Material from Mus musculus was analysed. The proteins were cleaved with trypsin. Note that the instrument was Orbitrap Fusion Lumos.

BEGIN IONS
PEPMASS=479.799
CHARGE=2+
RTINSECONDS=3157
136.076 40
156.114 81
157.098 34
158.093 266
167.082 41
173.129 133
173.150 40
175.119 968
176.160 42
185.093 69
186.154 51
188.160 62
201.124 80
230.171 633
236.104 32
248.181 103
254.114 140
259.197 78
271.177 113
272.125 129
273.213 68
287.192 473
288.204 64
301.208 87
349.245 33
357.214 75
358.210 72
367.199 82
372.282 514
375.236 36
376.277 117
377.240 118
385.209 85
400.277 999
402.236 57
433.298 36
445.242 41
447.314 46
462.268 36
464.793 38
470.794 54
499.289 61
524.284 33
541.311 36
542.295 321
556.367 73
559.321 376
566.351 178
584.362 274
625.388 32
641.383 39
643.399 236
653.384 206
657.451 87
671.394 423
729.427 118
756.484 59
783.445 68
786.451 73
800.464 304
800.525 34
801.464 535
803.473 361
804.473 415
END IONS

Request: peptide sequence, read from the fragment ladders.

For precursor m/z 479.799 and charge 2+: neutral mass 957.583 Da.

In the y series, reading runs from the C-terminus and begins at water plus a proton (19.018):
y1 175.119: +156.101 = R
y2 288.204: +113.085 = L/I
y3 375.236: +87.032 = S
y4 462.268: +87.032 = S
y5 559.321: +97.053 = P
From the last y ion to the intact peptide (MH+): 399.27 = maybe A + V, or G + L/I, after taking off the terminal +229.16; order not shown

b series, read from the N-terminus, starting from a proton (1.007):
b1 287.192: +286.185 = G with the terminal +229.16
b2 400.277: +113.085 = L/I
b4 584.362: +184.085 = maybe P + S; order not shown
b5 671.394: +87.032 = S
Gap from the last b ion to MH+ - H2O: 269.19 = maybe L/I + R; order not shown

The match is [TMT6plex]-GIPSSLR (calculated mass 957.581 Da). Telling L from I takes more than these masses.

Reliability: 0.99
Peak assignments: internal PS-CO 157.10 | y1-NH3 158.09 | internal PS-H2O 167.08 | internal SL-CO 173.13 | y1 175.12 | internal PS 185.09 | internal SL 201.12 | cleaved tag 230.17 | internal PSS-H2O 254.11 | a1 259.20 | y2-NH3 271.18 | internal PSS 272.13 | b1 287.19 | y2 288.20 | y3-NH3 358.21 | a2 372.28 | y3 375.24 | internal IPSS 385.21 | b2 400.28 | y4-NH3 445.24 | y4 462.27 | precursor-H2O²⁺ 470.79 | y5-H2O 541.31 | y5-NH3 542.30 | a4 556.37 | y5 559.32 | b4-H2O 566.35 | b4 584.36 | a5 643.40 | b5-H2O 653.38 | b5 671.39